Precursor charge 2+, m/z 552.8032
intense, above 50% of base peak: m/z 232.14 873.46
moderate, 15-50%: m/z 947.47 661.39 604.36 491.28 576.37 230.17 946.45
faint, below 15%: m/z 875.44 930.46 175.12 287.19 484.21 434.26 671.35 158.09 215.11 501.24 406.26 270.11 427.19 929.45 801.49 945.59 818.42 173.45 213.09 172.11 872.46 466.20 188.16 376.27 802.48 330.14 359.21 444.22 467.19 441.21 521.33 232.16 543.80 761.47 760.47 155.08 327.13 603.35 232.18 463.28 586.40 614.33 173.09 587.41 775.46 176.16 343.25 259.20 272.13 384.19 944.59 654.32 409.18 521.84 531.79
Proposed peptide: (tmt)-GFGIGPDGR
Confidence: very high, 99%
Molecular formula: C46[13C]4H78N13[15N]O14 | Monoisotopic mass: 1103.5926 Da | Backbone bonds with an ion: 7 of 8 | Precursor neutral mass: 1103.592 Da
Peak identities:
155.08,internal GP
158.09,y1-17
175.12,y1
213.09,internal PD
215.11,y2-17
230.17,cleaved tag
232.14,y2
259.20,a1
270.11,internal GPD
287.19,b1
327.13,internal GPDG
330.14,y3-17
406.26,a2
427.19,y4-17
434.26,b2
444.22,y4
463.28,a3
484.21,y5-17
491.28,b3
501.24,y5
543.80,precursor-18^2
576.37,a4
604.36,b4
614.33,y6
654.32,y7-17
661.39,b5
671.35,y7
818.42,y8
873.46,b7

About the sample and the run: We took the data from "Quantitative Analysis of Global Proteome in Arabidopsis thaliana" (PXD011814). Derived from Arabidopsis thaliana. Liquid nitrogen grinding, urea lysis, TCA precipitation, trypsin digestion, TMT 6-plex labelling, high pH RP-HPLC into 18 fractions, nanoLC-MS/MS on Q Exactive with EASY-nLC 1000. Experimental condition: material: seedling. The protein sample was treated with trypsin for digestion. Which instrument and fragmentation? Q Exactive and HCD.